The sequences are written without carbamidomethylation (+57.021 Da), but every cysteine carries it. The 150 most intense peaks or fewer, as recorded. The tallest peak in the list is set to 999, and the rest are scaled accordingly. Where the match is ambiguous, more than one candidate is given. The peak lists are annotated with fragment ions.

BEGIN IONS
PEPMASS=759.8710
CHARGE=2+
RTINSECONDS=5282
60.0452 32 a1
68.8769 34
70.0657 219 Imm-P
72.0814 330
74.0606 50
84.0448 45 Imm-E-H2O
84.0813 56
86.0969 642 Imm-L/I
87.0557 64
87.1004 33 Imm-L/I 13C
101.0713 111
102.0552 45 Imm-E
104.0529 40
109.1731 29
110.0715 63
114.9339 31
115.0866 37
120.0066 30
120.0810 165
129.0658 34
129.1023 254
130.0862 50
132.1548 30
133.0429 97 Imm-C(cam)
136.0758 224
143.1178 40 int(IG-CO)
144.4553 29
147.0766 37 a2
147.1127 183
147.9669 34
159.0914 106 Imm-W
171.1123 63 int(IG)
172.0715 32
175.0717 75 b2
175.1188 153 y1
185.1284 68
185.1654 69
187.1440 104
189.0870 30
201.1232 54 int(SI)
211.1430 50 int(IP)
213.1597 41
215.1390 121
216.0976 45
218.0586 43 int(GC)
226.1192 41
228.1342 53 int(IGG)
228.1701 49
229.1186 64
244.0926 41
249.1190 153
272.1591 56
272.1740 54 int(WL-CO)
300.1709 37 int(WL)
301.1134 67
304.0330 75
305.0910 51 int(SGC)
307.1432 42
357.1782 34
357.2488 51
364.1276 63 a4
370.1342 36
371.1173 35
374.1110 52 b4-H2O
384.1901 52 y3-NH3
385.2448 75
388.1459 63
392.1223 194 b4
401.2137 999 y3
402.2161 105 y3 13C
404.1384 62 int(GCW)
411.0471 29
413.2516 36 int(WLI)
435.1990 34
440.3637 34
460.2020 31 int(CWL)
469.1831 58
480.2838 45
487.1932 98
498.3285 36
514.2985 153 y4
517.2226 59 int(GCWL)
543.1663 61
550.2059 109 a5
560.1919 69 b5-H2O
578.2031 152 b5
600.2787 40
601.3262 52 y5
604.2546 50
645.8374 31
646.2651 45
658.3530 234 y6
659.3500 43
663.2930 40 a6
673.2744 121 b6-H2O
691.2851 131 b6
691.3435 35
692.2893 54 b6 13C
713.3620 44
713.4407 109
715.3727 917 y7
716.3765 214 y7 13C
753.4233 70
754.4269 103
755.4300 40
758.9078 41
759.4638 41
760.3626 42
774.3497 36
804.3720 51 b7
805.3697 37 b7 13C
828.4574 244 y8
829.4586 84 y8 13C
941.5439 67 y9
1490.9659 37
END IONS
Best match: SSGCWLIGGSIPER [near certain]
PTMs: only the fixed ones | Formula: C65H103N19O21S | Theoretical neutral mass: 1517.7297 Da | Protein's organism: Cryptococcus neoformans | Neutral mass: 1517.727 Da | Order not shown by the fragments: G3-C4, P12-E13

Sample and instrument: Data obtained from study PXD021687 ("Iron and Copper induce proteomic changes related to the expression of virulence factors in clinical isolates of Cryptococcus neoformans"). The sample derives from Cryptococcus neoformans VNI. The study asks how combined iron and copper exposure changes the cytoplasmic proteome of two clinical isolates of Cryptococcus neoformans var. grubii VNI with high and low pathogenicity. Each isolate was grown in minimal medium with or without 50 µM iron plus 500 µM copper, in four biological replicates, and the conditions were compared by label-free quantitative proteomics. For digestion, trypsin was used. The peptides were measured on Q Exactive HF.